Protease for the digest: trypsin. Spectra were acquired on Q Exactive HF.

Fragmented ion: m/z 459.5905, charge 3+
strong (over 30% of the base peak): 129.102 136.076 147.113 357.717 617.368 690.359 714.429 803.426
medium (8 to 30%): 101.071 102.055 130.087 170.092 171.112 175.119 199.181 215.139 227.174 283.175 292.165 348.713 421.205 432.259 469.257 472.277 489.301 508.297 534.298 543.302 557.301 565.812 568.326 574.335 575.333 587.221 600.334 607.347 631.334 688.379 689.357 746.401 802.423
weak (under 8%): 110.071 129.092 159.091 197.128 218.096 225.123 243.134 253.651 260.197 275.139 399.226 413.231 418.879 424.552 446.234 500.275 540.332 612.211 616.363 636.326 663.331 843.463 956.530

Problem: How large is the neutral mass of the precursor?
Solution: In daltons, 1375.750, from (m/z − 1.00728) × 3.

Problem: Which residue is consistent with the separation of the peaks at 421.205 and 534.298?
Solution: Gap: 113.093 | Match: leucine or isoleucine (L/I) | Residue mass: 113.084

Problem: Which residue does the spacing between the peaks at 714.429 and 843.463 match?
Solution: A difference of 129.034 is observed; it matches glutamate (E), residue mass 129.043.

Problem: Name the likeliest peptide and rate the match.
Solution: YKELEPGKWVK (almost certain)

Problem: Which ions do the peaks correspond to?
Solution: [(102.055, "imm E"), (129.102, "y1-H2O+"), (130.087, "y1-NH3+"), (136.076, "imm Y"), (147.113, "y1+"), (159.091, "imm W"), (275.139, "b2-NH3+"), (283.175, "internal-PGK"), (292.165, "b2+"), (357.717, "y6++"), (413.231, "y7-H2O++"), (421.205, "b3+"), (432.259, "y3+"), (469.257, "internal-PGKW"), (534.298, "b4+"), (543.302, "y9++"), (568.326, "internal-PGKWV"), (607.347, "y10++"), (617.368, "y5+"), (663.331, "b5+"), (714.429, "y6+"), (843.463, "y7+")]